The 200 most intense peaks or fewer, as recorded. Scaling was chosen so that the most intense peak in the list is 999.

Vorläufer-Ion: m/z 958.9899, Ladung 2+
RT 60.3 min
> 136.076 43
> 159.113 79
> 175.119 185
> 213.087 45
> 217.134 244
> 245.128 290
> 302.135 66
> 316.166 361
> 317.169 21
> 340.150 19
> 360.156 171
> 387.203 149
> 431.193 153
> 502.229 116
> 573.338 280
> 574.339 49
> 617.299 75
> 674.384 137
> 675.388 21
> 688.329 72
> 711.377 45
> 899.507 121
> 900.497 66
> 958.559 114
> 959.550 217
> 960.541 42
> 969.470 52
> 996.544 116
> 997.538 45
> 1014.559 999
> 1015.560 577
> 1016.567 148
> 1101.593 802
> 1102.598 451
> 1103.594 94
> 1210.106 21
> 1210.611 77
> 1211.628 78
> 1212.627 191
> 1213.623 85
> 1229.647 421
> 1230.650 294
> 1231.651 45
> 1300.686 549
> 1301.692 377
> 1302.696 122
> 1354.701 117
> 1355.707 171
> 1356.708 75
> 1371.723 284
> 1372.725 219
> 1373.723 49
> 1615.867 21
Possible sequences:
1. SVDPFAAQSPSGVTPTTVR: secure
Modified residues: none
Molecular formula: C83H133N23O29
Theoretical neutral mass: 1915.9640 Da
Matched intensity: 90%
Cleavages seen: 9 of 18
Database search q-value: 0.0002
Order not shown by the fragments: S1-D3, P4-F5, P10-V13, P15-V18
Assignments: {"159.113": "a2", "175.119": "y1", "213.087": "int DP", "217.134": "int PF-CO", "245.128": "int PF", "302.135": "b3", "316.166": "int PFA", "317.169": "int PFA 13C", "360.156": "int DPF", "387.203": "int PFAA", "431.193": "int DPFA", "573.338": "y5", "574.339": "y5 13C", "617.299": "b6", "674.384": "y6", "675.388": "y6 13C", "688.329": "b7", "996.544": "y10-H2O", "997.538": "y10-H2O 13C", "1014.559": "y10", "1015.560": "y10 13C", "1016.567": "y10 13C2", "1101.593": "y11", "1102.598": "y11 13C", "1103.594": "y11 13C2", "1211.628": "y12-H2O", "1212.627": "y12-NH3", "1213.623": "y12-NH3 13C", "1229.647": "y12", "1230.650": "y12 13C", "1231.651": "y12 13C2", "1300.686": "y13", "1301.692": "y13 13C", "1302.696": "y13 13C2", "1354.701": "y14-NH3", "1355.707": "y14-NH3 13C", "1356.708": "y14-NH3 13C2", "1371.723": "y14", "1372.725": "y14 13C", "1373.723": "y14 13C2"}

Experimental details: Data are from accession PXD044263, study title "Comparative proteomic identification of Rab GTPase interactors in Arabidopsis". Species: Arabidopsis thaliana. Sample details: strain: Col-0; material: roots; treatment: naphthyl acetic acid; dose: 5 µM; time: 3 days after treatment (17 days growth); medium: 0.3x Murashige and Skoog, 1% sucrose, liquid; extract: anti-GFP co-immunoprecipitation of crosslinked microsomes. Cleavage enzyme: trypsin. Instrument of acquisition: Q Exactive.